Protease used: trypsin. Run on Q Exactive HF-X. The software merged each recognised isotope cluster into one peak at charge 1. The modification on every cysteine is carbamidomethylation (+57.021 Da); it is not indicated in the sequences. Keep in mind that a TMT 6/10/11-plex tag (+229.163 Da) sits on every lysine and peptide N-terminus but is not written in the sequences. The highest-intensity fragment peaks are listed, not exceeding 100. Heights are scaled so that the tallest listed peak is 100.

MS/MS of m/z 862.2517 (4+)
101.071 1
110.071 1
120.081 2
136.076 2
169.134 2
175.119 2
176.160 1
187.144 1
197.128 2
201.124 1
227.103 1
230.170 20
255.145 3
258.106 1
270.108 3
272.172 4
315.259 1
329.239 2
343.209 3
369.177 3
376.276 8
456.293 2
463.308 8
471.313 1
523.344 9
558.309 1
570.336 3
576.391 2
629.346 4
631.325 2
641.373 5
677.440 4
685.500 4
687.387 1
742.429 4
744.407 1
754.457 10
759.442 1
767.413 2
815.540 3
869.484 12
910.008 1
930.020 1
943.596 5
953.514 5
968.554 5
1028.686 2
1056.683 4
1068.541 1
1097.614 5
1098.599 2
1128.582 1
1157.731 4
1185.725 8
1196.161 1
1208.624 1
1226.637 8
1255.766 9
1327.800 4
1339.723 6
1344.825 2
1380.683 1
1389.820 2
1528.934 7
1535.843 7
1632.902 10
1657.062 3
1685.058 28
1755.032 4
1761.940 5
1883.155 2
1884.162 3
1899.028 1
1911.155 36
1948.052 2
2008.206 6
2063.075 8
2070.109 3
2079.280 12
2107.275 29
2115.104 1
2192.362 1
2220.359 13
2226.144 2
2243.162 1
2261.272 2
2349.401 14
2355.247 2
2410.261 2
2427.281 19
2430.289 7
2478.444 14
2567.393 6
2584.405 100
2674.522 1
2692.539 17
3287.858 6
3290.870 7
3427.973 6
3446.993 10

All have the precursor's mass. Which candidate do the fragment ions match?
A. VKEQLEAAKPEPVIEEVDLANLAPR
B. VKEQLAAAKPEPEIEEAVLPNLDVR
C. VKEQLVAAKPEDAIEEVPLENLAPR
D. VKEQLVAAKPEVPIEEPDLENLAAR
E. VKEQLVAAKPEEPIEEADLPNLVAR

Answer A: VKEQLEAAKPEPVIEEVDLANLAPR.

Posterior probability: 99%
Peaks accounted for:
* 1911.16 = b11
* 2107.28 = b13
* 1685.06 = b9
* 230.17 = tag ion
* 2692.54 = b18
* 2349.40 = b15
* 2478.44 = b16
* 2220.36 = b14
* 869.48 = y8
* 2079.28 = a13
* 754.46 = y7
* 1226.64 = y11
* 1185.73 = b6
* 1535.84 = y14
* 2008.21 = b12
* 1339.72 = y12
* 943.60 = b4
* 641.37 = y6
* 968.55 = y9
* 1761.94 = y16
* 1327.80 = b8
* 1157.73 = a6
* 1056.68 = b5
* 272.17 = y2
* 570.34 = y5
* 1657.06 = a9
* 255.15 = y2-NH3
* 815.54 = b3
* 343.21 = y3
* 1884.16 = a11 iso1
* 175.12 = y1
* 329.24 = b1
* 1028.69 = a5
* 197.13 = int(PV)
* 456.29 = y4
* 169.13 = int(PV-CO)
* 2261.27 = y19
* 1883.16 = a11
* 2674.52 = b18-H2O
* 2192.36 = a14
* 227.10 = int(PE)
* 101.07 = Q immonium
* 1208.62 = y11-H2O
* 258.11 = int(EQ)